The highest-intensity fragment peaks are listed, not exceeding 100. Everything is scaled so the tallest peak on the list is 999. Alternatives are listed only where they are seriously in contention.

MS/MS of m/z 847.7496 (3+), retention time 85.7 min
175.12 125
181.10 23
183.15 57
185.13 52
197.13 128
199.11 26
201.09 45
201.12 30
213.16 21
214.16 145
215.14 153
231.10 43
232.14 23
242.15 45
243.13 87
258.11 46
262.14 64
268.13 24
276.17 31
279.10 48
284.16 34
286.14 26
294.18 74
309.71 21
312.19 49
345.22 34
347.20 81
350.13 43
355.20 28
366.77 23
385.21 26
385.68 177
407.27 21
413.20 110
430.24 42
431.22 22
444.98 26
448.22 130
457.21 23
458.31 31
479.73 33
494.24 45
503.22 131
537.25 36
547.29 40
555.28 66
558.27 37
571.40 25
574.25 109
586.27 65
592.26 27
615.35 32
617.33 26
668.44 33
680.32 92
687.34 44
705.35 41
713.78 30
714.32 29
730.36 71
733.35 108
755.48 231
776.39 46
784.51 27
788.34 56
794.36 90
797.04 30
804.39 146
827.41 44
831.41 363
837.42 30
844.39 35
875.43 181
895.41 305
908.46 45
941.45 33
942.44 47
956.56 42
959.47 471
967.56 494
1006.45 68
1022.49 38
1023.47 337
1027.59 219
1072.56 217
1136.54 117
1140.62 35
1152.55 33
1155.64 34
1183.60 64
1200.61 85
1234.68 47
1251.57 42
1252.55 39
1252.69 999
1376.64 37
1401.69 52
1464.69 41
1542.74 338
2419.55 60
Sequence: ELYDALASTIAEQLQTNWM(ox)ATR
Assignment confidence: 0.99
Modifications: oxidation on M19 | Elemental formula: C110H173N29O38S | Mass error: +2.1 ppm | Matched intensity: 37% | Cleavages seen: 14 of 21 | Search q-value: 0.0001 | From protein: Alpha-1,4 glucan phosphorylase (glgP, A0A0B7H314) | Residues: 31-52 | Stretches of unproven order: E1-L2, Y3-A5, S8-I10, A11-Q13
Fragment matches: 175.12 is y1; 215.14 is a2; 243.13 is b2; 276.17 is y2; 347.20 is y3; 350.13 is YDA internal; 430.24 is y4-CH4SO; 494.24 is y4; 503.22 is b4-H2O; 574.25 is b5-H2O; 592.26 is b5; 680.32 is y5; 687.34 is b6-H2O; 705.35 is b6; 730.36 is y6-CH4SO; 776.39 is b7; 794.36 is y6; 831.41 is y14-NH3^2; 895.41 is y7; 959.47 is y8-CH4SO; 1006.45 is y8-NH3; 1023.47 is y8; 1072.56 is y9-CH4SO; 1136.54 is y9; 1200.61 is y10-CH4SO; 1376.64 is y11-NH3; 1464.69 is y12

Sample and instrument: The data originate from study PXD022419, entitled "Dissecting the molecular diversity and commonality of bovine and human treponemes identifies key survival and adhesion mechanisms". Proteolysis: trypsin. Which instrument? Q Exactive.